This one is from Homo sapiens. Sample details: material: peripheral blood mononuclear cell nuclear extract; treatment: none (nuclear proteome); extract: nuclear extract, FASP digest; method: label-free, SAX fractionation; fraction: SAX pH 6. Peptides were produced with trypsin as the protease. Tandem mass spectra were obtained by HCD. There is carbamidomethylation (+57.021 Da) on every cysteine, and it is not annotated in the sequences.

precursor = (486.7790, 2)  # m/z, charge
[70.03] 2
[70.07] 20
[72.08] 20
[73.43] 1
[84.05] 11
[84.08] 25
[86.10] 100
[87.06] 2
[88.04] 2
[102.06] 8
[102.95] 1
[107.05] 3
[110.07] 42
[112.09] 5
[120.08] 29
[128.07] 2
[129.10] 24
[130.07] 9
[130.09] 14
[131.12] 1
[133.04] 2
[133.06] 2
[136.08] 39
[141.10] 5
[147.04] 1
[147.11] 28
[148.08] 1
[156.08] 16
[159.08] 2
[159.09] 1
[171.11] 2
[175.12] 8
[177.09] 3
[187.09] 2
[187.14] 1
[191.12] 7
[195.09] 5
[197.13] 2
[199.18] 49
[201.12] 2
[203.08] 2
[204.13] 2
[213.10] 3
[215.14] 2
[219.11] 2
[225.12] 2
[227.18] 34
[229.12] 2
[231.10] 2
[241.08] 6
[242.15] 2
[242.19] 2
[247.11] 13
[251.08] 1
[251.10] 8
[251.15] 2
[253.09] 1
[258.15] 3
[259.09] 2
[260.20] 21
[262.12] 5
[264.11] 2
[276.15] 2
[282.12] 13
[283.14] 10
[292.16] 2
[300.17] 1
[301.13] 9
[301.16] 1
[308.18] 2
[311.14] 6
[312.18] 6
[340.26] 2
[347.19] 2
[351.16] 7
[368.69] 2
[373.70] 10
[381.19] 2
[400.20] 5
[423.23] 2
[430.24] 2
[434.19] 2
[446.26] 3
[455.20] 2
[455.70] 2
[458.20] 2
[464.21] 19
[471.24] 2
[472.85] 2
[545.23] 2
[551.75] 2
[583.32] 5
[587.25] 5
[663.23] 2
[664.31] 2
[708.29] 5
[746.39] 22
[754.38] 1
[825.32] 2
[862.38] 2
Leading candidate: LIYHVAEK (near certain, 99%)
Modifications: none; Elemental formula: C46H73N11O12; Calculated mass: 971.5440 Da; Protein's organism: Homo sapiens; Order not shown by the fragments: none
Peak labels:
ion	m/z
immonium L/I	86.10
a2	199.18
immonium H	110.07
immonium Y	136.08
b2	227.18
y1	147.11
immonium K-NH3	84.08
y1-H2O	129.10
y6	746.39
immonium V	72.08
y1-NH3	130.09
immonium E-H2O	84.05
y6²⁺	373.70
internal-YH	301.13
immonium E	102.06
internal-YHV	400.20
y5	583.32
y2-H2O	258.15
y4	446.26
y3	347.19
internal-YHVA	471.24
y7²⁺	430.24
internal-VA	171.11
y2	276.15
y5²⁺	292.16